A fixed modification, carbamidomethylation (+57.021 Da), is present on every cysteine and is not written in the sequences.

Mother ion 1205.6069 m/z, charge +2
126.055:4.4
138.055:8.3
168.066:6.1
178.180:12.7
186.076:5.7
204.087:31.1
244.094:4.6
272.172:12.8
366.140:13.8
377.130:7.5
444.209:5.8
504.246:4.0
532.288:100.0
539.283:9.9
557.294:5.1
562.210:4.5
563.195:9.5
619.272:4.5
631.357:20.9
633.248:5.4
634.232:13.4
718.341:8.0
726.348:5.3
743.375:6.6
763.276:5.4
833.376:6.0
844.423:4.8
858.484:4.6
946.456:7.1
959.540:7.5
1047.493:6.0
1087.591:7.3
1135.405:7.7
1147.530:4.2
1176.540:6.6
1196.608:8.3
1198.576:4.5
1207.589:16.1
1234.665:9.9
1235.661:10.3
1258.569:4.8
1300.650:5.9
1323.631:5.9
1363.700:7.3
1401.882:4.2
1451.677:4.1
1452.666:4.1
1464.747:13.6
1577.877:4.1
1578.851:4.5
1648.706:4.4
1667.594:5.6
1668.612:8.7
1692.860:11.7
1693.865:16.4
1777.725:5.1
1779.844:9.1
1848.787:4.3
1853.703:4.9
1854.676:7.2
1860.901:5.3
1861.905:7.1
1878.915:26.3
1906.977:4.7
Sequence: FDGALN(deam)VDLTEFQTNLVPYPR
Chance of being right: 0.99
Mods: deamidation on N6
Molecular formula: C110H164N26O35
Theoretical neutral mass: 2409.1852 Da
Mass error: +5.8 ppm
Backbone bonds with an ion: 13 of 20
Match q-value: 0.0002
Identified fragments: {"272.17": "y2", "532.29": "y4", "631.36": "y5", "858.48": "y7", "959.54": "y8", "1087.59": "y9", "1234.67": "y10", "1363.70": "y11", "1464.75": "y12", "1692.86": "y14", "504.25": "b5", "619.27": "b6", "718.34": "b7", "833.38": "b8", "946.46": "b9", "1047.49": "b10", "1176.54": "b11", "1451.68": "b13", "1779.84": "b16", "1878.92": "b17", "1860.90": "b17-H2O", "244.09": "int DGA", "1235.66": "y10+i", "1693.87": "y14+i", "1861.91": "b17-H2O+i"}

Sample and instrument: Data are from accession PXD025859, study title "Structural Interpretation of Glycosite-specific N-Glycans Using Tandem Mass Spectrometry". Experimental condition: organism: Mus musculus; material: brain; treatment: sialidase. Digestion of the proteins employed trypsin. For these measurements the instrument was Orbitrap Fusion Lumos and fragmentation was done by HCD.